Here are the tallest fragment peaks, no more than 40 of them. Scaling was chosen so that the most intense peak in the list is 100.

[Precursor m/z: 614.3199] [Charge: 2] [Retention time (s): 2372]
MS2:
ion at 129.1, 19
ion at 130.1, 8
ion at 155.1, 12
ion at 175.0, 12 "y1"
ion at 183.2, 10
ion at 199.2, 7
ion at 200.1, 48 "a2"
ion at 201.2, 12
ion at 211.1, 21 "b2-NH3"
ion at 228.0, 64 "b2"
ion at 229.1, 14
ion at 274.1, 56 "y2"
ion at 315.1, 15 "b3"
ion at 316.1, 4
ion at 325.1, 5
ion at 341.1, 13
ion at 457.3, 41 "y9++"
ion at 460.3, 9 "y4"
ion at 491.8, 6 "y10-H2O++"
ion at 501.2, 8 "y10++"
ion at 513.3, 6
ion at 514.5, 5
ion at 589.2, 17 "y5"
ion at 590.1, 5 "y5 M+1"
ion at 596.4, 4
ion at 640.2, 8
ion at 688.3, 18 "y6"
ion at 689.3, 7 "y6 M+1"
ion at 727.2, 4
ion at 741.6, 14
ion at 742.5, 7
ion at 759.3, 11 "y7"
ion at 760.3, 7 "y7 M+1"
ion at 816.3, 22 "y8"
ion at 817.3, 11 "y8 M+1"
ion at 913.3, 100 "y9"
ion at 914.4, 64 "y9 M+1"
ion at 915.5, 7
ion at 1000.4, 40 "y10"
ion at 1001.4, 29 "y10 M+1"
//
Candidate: NLSPGAVEADVR
Confidence in the match: near certain, 99%
Modified residues: none
Calculated mass: 1226.6255 Da
Mass error: -0.2 ppm
Share of listed intensity explained: 79%
Order taken from the database: N1-L2, A9-D10

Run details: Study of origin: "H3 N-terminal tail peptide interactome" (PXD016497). The specimen is from Xenopus laevis. The sample: material: egg extract; extract: biotinylated H3.3 N-terminal tail peptide pull-down, streptavidin beads. Protein cleavage by trypsin. Tandem mass spectra were obtained on Orbitrap Fusion by means of HCD fragmentation. MS2 resolution: low (0.5 m/z tolerance).